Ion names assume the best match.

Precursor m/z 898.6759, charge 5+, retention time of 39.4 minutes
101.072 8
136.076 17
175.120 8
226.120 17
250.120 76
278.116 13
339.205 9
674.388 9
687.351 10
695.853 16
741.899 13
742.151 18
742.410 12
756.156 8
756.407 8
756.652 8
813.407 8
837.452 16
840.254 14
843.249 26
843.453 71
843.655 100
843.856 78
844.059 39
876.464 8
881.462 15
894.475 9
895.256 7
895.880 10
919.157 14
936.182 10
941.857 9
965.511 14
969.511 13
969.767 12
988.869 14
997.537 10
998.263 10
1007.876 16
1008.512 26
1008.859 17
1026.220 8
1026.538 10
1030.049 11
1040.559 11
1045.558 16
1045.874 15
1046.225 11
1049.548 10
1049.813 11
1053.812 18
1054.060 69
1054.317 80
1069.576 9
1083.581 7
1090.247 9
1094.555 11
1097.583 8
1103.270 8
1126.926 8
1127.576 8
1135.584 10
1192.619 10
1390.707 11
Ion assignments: 843.655 [y37^5 2nd isotope]; 843.856 [y37^5 3rd isotope]; 250.120 [a2+]; 843.453 [y37^5 isotope]; 843.249 [y37^5]; 136.076 [imm(Y)]; 1007.876 [y27+++]; 695.853 [y11++]; 837.452 [y6+]; 1045.558 [y28+++]; 965.511 [y7+]; 988.869 [y26+++]; 278.116 [b2+]; 1390.707 [y11+]; 1094.555 [y8+]; 1135.584 [y20++]; 1192.619 [y21++]; 687.351 [y18+++]; 674.388 [y5+]; 339.205 [internal-PQI]; 175.120 [y1+]; 101.072 [imm(Q)]
Assignment: NYPQIYEKFTALGPLLEKNPLGAHGISFPAQEQYEELKR - probable, 90%
Calculated mass: 4488.3118 Da
Precursor mass error: +7.0 ppm
Explained intensity: 47%
Protein match: nitrate reductase (quinone) (DEACI_1355, A0A8S0WF62)
Residues: 883-921
Residues whose order the peaks leave open: N1-Y2, P3-A11, P14-K18, P20-L21, G22-F28, P29-Q31, E35-K38

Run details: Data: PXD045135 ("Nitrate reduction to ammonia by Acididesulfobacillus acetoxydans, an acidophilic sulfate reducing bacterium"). Source organism: Acididesulfobacillus acetoxydans. Sample conditions: strain: DSM 29876; material: cells; medium: anoxic basal medium with glycerol and yeast extract; time: mid-exponential phase; treatment: nitrate as electron acceptor (20 mM nitrate). The proteins were cleaved with trypsin. The peptide ions were fragmented by HCD; the mass spectrometer was Orbitrap Exploris 480.